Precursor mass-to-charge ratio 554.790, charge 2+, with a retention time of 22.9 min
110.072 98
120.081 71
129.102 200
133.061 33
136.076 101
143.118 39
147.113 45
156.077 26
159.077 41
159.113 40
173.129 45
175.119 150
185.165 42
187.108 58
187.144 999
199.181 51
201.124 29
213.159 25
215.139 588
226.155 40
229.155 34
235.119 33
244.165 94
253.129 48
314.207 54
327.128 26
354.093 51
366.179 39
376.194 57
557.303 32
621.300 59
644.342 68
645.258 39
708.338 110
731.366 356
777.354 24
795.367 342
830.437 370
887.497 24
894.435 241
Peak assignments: {"159.077": "int. SA", "159.113": "int. VS-CO", "175.119": "y1", "185.165": "int. LV-CO", "187.108": "int. VS", "187.144": "a2", "213.159": "int. LV", "215.139": "b2", "314.207": "b3", "557.303": "y5-CH4SO", "621.300": "y5", "708.338": "y6", "731.366": "y7-CH4SO", "777.354": "y7-H2O", "795.367": "y7", "830.437": "y8-CH4SO", "894.435": "y8"}
Plausible peptides: {"TLVSSAM[+15.9949]IDR": "99%"}
PTMs: oxidation on M7
Elemental formula: C45H81N13O17S
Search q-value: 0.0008
Measured neutral mass: 1107.565 Da
Residues the ladder does not order: T1-L2, A6-D9

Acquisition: Cleaved with trypsin. For these measurements the instrument was Q Exactive and fragmentation was done by HCD.